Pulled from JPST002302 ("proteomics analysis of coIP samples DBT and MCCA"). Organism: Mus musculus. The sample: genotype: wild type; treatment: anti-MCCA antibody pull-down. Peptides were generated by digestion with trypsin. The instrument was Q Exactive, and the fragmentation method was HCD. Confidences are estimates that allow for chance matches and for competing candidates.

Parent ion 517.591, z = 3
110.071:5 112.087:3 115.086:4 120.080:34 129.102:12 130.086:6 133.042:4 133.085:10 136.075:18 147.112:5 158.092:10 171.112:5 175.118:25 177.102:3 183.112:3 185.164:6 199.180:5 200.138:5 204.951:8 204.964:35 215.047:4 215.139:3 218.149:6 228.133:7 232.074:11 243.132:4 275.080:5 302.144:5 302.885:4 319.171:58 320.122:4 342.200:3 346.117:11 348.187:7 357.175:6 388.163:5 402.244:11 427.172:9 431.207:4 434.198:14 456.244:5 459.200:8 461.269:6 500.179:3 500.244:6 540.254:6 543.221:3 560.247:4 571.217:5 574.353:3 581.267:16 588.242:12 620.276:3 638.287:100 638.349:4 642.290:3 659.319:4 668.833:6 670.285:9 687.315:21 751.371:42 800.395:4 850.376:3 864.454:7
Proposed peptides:
* AC[+57.0215]NLEVILGFDGSR: very high
PTMs: carbamidomethylation on C2
Molecular formula: C66H107N19O22S
Matched intensity: 70%
Backbone bonds with an ion: 11 of 13
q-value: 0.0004
Source protein: Collagen alpha-3(VI) chain (Col6a3, E9PWQ3)
Organism: Mus musculus
Observed mass: 1549.751 Da
Order not fixed by the main ion series: A1-C2, G12-S13
Fragment assignments: 638.287: y6, 319.171: y3, 751.371: y7, 120.080: immonium F, 175.118: y1, 687.315: b6, 581.267: y5, 434.198: y4, 588.242: b5, 232.074: b2, 346.117: b3, 158.092: y1-NH3, 670.285: b6-NH3, 459.200: b4, 228.133: internal-NL, 864.454: y8, 357.175: internal-NLE, 571.217: b5-NH3, 388.163: internal-C[+57.0215]NL, 171.112: internal-LG, 302.144: y3-NH3, 200.138: internal-NL-CO, 275.080: internal-C[+57.0215]N, 456.244: internal-NLEV, 800.395: b7, 659.319: a6, 243.132: internal-LE, 431.207: a4, 560.247: a5, 320.122: internal-GFD, 133.042: immonium C(cam), 215.139: internal-LE-CO, 112.087: immonium R-NH3, 620.276: y6-H2O, 342.200: internal-LEV